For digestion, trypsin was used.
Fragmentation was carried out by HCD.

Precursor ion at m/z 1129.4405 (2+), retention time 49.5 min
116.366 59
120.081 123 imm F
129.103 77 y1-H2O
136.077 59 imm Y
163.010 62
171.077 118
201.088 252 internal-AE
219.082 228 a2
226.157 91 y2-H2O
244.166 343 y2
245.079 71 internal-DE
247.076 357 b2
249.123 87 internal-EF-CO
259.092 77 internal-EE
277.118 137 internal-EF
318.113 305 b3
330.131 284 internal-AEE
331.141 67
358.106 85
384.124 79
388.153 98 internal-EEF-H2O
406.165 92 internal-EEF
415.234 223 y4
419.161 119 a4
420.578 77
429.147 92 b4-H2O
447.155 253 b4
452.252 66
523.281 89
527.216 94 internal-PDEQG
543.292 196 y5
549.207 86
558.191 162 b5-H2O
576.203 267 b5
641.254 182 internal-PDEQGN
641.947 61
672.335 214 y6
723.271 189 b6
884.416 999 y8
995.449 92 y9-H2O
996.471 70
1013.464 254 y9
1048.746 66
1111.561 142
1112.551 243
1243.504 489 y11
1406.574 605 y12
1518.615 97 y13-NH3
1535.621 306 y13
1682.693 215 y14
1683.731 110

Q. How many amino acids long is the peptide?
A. A total of 19 residues.

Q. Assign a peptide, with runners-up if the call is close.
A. {"N(deam)MAEEFEYDDEPDEQGNPK": 0.99}

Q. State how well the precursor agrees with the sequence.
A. The m/z should be 1129.4393 in theory, so the error is +1.0 ppm.

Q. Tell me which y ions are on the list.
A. y2, y4, y5, y6, y8, y9, y11, y12, y13 and y14.